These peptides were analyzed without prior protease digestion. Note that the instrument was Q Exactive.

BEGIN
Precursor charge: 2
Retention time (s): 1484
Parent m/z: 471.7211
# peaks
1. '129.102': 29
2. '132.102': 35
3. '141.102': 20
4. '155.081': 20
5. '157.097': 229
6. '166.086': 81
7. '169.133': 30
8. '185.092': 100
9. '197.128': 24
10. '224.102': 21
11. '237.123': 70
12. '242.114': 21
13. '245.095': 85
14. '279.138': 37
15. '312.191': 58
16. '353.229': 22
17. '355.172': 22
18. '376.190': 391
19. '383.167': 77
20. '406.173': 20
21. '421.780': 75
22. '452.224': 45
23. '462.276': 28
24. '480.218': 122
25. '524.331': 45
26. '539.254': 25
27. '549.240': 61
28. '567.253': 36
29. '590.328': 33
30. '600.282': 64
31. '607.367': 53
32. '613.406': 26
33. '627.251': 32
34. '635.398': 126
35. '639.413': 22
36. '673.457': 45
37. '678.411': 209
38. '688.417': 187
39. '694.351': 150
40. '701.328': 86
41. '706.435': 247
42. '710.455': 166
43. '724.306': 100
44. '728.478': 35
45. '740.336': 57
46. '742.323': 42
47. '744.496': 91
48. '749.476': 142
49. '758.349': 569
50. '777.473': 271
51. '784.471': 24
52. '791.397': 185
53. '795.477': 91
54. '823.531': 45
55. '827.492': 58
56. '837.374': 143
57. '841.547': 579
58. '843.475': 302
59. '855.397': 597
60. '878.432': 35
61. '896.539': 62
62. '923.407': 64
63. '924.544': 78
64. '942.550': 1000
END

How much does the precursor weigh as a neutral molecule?
Mass (neutral) 941.428 Da, computed as (m/z − 1.00728) × 2.

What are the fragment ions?
y1+ +L at 132.102, y2+ +M[+15.9949] at 279.138, y3+ +P at 376.190, y5+ +SH at 600.282, y6+ +T at 701.328, y7+ +G at 758.349, y8+ +P at 855.397, b2+ +SP at 185.092, b3+ +G at 242.114, b6+ +TSH at 567.253, b8++ +PM[+15.9949] at 406.173, y3-CH4SO+ at 312.191, y7-CH4SO+ at 694.351, y7-H2O+ at 740.336, b3-H2O+ at 224.102, b6-H2O+ at 549.240, a2+ at 157.097, a6+ at 539.254, int GTSH at 383.167, int PGTSH at 480.218

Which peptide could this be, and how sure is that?
SPGTSHPM[+15.9949]L (high)
Likely interfering peptide: VPRPGKAAF [z=2] - y1+ at 166.086, b2+ at 197.128, y2+ at 237.123, b3+ at 353.229, y6+ at 590.328, b6+ at 635.398, b7+ at 706.435, b8+ at 777.473